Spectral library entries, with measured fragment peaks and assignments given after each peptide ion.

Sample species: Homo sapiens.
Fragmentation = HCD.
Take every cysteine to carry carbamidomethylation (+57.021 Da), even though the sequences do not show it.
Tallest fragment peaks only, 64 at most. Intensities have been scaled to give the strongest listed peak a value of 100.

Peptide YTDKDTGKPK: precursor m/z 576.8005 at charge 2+
110.072	2	?
120.082	3	?
129.095	2	?
129.103	33	y1-H2O
130.086	3	y1-NH3
136.076	22	imm. Y
147.113	11	y1
149.046	2	?
159.203	2	?
175.119	6	?
186.124	4	?
190.322	2	?
192.103	12	?
192.436	2	?
217.138	3	?
221.085	14	?
226.121	5	?
226.156	24	y2-H2O
227.103	3	?
237.125	3	a2
239.095	13	?
244.131	2	?
244.142	3	?
244.166	55	y2
265.119	3	b2
268.980	4	?
281.052	3	?
285.011	38	?
299.063	15	?
300.078	2	?
344.978	3	?
355.071	100	?
415.037	4	?
440.210	3	?
456.102	2	?
462.037	2	?
495.264	4	y9(2+)
530.330	3	y5
558.796	3	?
567.798	4	parent-H2O(2+)
623.269	4	b5
645.352	6	y6
735.559	3	?
773.449	4	y7
789.283	3	?
864.749	3	?
888.487	5	y8
891.438	3	?
How sure: high, 99%

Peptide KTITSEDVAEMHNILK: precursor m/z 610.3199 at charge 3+
110.071	13	imm. H
129.102	100	y1-H2O
130.086	28	y1-NH3
143.117	13	?
147.112	32	y1
171.112	14	?
175.119	12	?
185.128	6	?
187.144	45	y3(2+)
189.086	10	?
197.128	9	?
197.164	7	?
200.103	9	?
201.087	6	?
215.138	21	?
217.081	7	?
230.149	6	b2
252.108	9	?
260.196	22	y2
299.171	18	?
332.108	13	int(SED)
343.233	6	b3
365.193	8	int(HNI)
373.279	8	y3
383.148	11	int(MHN)
433.155	18	int(TSED)
444.281	8	b4
451.265	15	?
469.183	6	int(AEMH)
478.249	9	y8(2+)
487.322	17	y4
494.183	6	?
496.231	8	int(MHNI)
512.190	12	int(EMHN)
515.786	15	?
550.332	13	?
583.228	13	?
624.381	27	y5
625.276	10	?
660.348	6	b6
671.816	8	b12(2+)
678.392	17	?
696.311	14	?
728.839	22	b13(2+)
738.353	6	?
755.421	18	y6
757.366	7	b7-H2O
758.354	7	b7-NH3
775.381	52	b7
792.924	8	?
807.434	38	?
809.395	7	?
874.452	15	b8
884.463	24	y7
920.498	35	?
955.480	34	?
1005.492	6	?
1031.523	9	?
1048.551	10	?
1054.562	8	y9
1169.559	7	?
1205.528	7	?
1227.484	7	?
1385.617	8	?
How sure: high, 99%

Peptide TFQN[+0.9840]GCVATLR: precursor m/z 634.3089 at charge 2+
110.071	16	?
120.081	29	imm. F
129.103	8	?
130.087	4	?
136.076	5	?
141.103	3	?
147.113	7	?
159.092	3	?
165.103	5	?
173.129	4	?
175.119	17	y1
176.108	3	?
177.103	4	?
199.108	5	?
207.113	4	?
209.104	15	?
221.129	100	a2
223.156	5	?
227.103	4	?
244.093	3	int(QN[+0.9840])
249.124	13	b2
251.151	6	?
258.145	2	?
261.157	3	?
262.086	3	?
274.123	3	?
275.126	5	?
276.135	6	int(FQ)
284.088	3	?
288.204	8	y2
289.162	3	?
301.115	9	int(QN[+0.9840]G)
333.087	2	int(N[+0.9840]GC)
340.144	8	?
353.110	5	?
375.170	3	?
389.149	3	?
389.252	11	y3
416.123	3	?
444.119	7	?
460.288	29	y4
501.246	25	y9-H2O(2+)
509.264	3	?
510.251	3	y9(2+)
515.191	4	?
559.357	15	y5
566.267	3	?
712.343	10	?
719.388	7	y6
776.409	27	y7
791.427	3	?
792.430	4	?
845.433	3	?
873.428	4	y8-H2O
874.414	6	y8-NH3
891.437	71	y8
918.400	5	?
1001.476	6	y9-H2O
1002.470	20	y9-NH3
1017.525	3	?
1018.517	4	?
1019.496	40	y9
1065.469	3	?
1152.498	4	?
How sure: high, 99%